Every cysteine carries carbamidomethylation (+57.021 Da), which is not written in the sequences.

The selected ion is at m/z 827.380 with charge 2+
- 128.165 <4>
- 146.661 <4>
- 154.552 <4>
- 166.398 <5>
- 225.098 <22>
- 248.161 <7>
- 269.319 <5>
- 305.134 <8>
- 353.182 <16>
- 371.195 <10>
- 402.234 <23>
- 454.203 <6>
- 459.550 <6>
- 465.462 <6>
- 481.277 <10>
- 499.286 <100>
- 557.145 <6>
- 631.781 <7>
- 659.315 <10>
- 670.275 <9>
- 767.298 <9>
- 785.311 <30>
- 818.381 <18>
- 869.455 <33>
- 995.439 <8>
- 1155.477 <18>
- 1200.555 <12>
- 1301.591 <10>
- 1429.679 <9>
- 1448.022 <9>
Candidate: HSQTTDDPLCPPGTK (high, 99%)
Intensity explained: 83%
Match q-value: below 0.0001
Neutral mass: 1652.745 Da
Fragment matches:
- 128.165 <4> unknown
- 146.661 <4> unknown
- 154.552 <4> unknown
- 166.398 <5> unknown
- 225.098 <22> b2
- 248.161 <7> y2
- 269.319 <5> unknown
- 305.134 <8> unknown
- 353.182 <16> internal-PPGT
- 371.195 <10> unknown
- 402.234 <23> y4
- 454.203 <6> b4
- 459.550 <6> unknown
- 465.462 <6> unknown
- 481.277 <10> y5-18
- 499.286 <100> y5
- 557.145 <6> unknown
- 631.781 <7> unknown
- 659.315 <10> y6
- 670.275 <9> b6
- 767.298 <9> b7-18
- 785.311 <30> b7
- 818.381 <18> p-18^2
- 869.455 <33> y8
- 995.439 <8> b9
- 1155.477 <18> b10
- 1200.555 <12> y11
- 1301.591 <10> y12
- 1429.679 <9> y13
- 1448.022 <9> unknown

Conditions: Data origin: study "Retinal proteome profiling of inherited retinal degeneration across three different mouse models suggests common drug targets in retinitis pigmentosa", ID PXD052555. Source organism: Mus musculus. Sample details: material: retina; genotype: Pde6b rd10 homozygous; health: retinitis pigmentosa model; time: postnatal day 38; setting: dark rearing to postnatal day 28, then cyclic light rearing for 9 days; sex: male. Protein digestion was performed with trypsin. Measured on Q Exactive (HCD).